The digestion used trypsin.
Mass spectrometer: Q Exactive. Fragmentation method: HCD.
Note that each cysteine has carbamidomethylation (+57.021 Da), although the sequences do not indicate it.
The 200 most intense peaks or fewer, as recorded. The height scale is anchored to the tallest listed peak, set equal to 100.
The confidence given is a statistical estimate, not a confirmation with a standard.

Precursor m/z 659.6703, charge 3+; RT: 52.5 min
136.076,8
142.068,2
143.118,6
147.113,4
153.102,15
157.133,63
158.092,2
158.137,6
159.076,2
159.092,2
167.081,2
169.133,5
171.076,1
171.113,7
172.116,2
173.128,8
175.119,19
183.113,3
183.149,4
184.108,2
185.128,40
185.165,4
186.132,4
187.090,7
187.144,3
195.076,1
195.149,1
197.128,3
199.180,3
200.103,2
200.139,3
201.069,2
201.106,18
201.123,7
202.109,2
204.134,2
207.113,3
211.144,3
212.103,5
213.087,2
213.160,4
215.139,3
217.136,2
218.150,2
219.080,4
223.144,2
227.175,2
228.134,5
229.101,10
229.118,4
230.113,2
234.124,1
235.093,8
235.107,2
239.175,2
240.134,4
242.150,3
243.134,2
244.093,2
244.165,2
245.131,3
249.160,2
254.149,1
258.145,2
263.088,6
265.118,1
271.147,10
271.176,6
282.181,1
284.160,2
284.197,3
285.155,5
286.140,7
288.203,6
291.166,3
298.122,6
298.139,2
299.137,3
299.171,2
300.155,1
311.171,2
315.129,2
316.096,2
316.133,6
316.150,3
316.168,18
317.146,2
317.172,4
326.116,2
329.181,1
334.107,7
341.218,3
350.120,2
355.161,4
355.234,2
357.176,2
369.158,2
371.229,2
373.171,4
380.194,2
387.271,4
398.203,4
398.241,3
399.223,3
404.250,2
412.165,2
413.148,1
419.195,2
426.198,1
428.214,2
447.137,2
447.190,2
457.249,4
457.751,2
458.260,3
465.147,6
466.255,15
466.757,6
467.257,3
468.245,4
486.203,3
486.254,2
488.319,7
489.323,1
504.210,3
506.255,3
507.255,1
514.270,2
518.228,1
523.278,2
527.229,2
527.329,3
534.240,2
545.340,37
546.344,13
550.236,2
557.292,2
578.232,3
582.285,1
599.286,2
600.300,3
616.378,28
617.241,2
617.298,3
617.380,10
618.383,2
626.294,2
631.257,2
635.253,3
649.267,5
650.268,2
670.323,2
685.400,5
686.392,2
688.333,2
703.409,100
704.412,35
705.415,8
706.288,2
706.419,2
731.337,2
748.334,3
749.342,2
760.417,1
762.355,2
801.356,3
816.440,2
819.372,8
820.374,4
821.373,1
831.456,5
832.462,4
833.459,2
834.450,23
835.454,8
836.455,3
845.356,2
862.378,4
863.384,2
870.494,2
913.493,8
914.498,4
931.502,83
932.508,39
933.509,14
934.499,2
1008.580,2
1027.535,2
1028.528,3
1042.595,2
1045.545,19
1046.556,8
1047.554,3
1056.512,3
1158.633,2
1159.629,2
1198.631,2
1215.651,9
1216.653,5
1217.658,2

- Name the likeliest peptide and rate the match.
  1. AIMMSDLGLNPMSAGTVIR [99%]

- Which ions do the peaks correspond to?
  175.119,y1
288.203,y2
387.271,y3
488.319,y4
545.340,y5
616.378,y6
703.409,y7
834.450,y8
931.502,y9
466.255,y9^2
1045.545,y10
523.278,y10^2
1158.633,y11
1215.651,y12
185.128,b2
316.168,b3
534.240,b5
649.267,b6
762.355,b7
819.372,b8
158.092,y1-NH3
271.176,y2-NH3
527.329,y5-H2O
685.400,y7-H2O
816.440,y8-H2O
913.493,y9-H2O
457.249,y9-H2O^2
1027.535,y10-H2O
1028.528,y10-NH3
514.270,y10-H2O^2
1198.631,y12-NH3
631.257,b6-H2O
801.356,b8-H2O
157.133,a2
143.118,internal-LG-CO
159.076,internal-SA
171.113,internal-LG
173.128,internal-TV-CO
183.113,internal-TV-H2O
184.108,internal-NP-CO
185.165,internal-VI-CO
200.139,internal-LN-CO
201.069,internal-MS-H2O
201.106,internal-PM-CO
201.123,internal-TV
212.103,internal-NP
213.160,internal-VI
217.136,internal-IM-CO
219.080,internal-MS
228.134,internal-LN
229.101,internal-PM
229.118,internal-DL
230.113,internal-AGT
235.093,internal-MM-CO
240.134,internal-GTV-H2O
245.131,internal-IM
258.145,internal-GTV
263.088,internal-MM
284.197,internal-LGL
285.155,internal-GLN
286.140,internal-DLG
298.122,internal-PMS-H2O
298.139,internal-SDL-H2O
316.096,internal-MSD-H2O
316.133,internal-PMS
316.150,internal-SDL
317.146,internal-SAGT
329.181,internal-AGTV
334.107,internal-MSD
350.120,internal-MMS
371.229,internal-GTVI
373.171,internal-SDLG
398.241,internal-LGLN
399.223,internal-DLGL
447.190,internal-MSDL
465.147,internal-MMSD
158.137,a2 iso1
172.116,internal-LG iso1
186.132,b2 iso1
202.109,internal-PM-CO iso1
317.172,b3 iso1
457.751,y9-H2O^2 iso1
466.757,y9^2 iso1
467.257,y9^2 iso2
489.323,y4 iso1
546.344,y5 iso1
617.380,y6 iso1
618.383,y6 iso2
650.268,b6 iso1
704.412,y7 iso1
705.415,y7 iso2
706.419,y7 iso3
820.374,b8 iso1
821.373,b8 iso2
835.454,y8 iso1
836.455,y8 iso2
914.498,y9-H2O iso1
932.508,y9 iso1
933.509,y9 iso2
1046.556,y10 iso1
1047.554,y10 iso2
1159.629,y11 iso1
1216.653,y12 iso1
1217.658,y12 iso2